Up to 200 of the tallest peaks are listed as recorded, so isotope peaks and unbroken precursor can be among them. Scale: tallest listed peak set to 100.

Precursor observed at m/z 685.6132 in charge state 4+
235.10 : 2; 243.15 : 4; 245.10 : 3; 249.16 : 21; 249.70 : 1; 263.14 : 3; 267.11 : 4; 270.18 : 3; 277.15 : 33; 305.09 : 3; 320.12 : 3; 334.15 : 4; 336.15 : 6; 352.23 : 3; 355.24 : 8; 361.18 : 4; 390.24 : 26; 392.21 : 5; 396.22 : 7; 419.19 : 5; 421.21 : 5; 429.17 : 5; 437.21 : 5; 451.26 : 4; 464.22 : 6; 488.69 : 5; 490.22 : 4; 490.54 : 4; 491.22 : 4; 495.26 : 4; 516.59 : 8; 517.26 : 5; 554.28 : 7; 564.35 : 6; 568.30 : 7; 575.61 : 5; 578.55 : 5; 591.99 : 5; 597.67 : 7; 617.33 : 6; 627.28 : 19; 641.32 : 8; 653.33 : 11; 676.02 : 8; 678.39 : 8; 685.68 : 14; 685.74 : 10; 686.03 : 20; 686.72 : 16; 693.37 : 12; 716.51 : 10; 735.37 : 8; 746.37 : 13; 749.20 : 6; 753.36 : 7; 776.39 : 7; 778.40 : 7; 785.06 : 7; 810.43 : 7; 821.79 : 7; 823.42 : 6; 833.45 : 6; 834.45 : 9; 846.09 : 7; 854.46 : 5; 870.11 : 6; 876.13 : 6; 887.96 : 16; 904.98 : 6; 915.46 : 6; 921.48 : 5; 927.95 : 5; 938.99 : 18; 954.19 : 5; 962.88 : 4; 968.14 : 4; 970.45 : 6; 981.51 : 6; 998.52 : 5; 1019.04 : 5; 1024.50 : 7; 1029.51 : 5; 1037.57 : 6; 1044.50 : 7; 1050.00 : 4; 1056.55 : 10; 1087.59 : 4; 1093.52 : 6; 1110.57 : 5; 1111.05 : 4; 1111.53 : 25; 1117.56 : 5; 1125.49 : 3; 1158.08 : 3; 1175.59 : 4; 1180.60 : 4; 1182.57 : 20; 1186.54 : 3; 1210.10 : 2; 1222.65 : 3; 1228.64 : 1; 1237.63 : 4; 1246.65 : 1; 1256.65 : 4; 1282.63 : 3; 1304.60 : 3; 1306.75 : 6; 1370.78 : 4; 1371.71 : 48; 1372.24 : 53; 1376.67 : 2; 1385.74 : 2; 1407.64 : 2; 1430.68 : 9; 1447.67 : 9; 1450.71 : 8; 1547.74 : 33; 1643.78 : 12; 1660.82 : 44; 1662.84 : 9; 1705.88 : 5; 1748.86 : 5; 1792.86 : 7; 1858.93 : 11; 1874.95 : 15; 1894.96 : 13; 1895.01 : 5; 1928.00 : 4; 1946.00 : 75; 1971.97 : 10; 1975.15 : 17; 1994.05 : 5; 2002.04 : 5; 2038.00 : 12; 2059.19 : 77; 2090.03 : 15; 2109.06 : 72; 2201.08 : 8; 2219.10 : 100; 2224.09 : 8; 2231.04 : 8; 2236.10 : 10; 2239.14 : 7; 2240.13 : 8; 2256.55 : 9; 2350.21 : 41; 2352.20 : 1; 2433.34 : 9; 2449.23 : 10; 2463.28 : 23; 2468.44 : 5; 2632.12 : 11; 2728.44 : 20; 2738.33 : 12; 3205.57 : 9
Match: IYLLQYATLLVEHAPHHIHDNNK
ID confidence: almost certain, 99%
Modifications: none; Molecular formula: C126H191N35O34; Calculated monoisotopic mass: 2738.4293 Da; Bonds covered: 13 of 22; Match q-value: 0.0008; Protein match: Transformation/transcription domain-associated protein (Trrap, Q80YV3); Taxon: Mus musculus; Measured neutral mass: 2738.424 Da
Peak labels: 2219.10 (y19-H2O); 1946.00 (y17); 2109.06 (y18); 1660.82 (y14); 2350.21 (y20); 277.15 (b2); 1547.74 (y13); 390.24 (b3); 1111.53 (y9); 2463.28 (y21); 249.16 (a2); 1182.57 (y10); 627.28 (y5); 1874.95 (y16); 746.37 (y19+++); 1643.78 (y14-NH3); 1430.68 (y12-H2O); 516.59 (y13+++); 554.28 (y14+++); 876.13 (y22+++); 1093.52 (y9-H2O); 1110.57 (y19-NH3++); 854.46 (b15-H2O++); 437.21 (int. VEHA); 267.11 (int. EH); 1928.00 (y17-H2O); 1175.59 (y20++); 490.22 (y4)

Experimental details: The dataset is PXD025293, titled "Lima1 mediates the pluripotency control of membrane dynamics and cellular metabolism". Source species: Mus musculus. Experimental condition: treatment: proximity-dependent biotinylation of Lima1 interactors; extract: anti-biotin antibody enrichment of biotinylated peptides. The proteins underwent trypsin digestion. The spectra were recorded on timsTOF Pro. Fragment m/z values are singly charged equivalents where a charge could be assigned, and as recorded otherwise.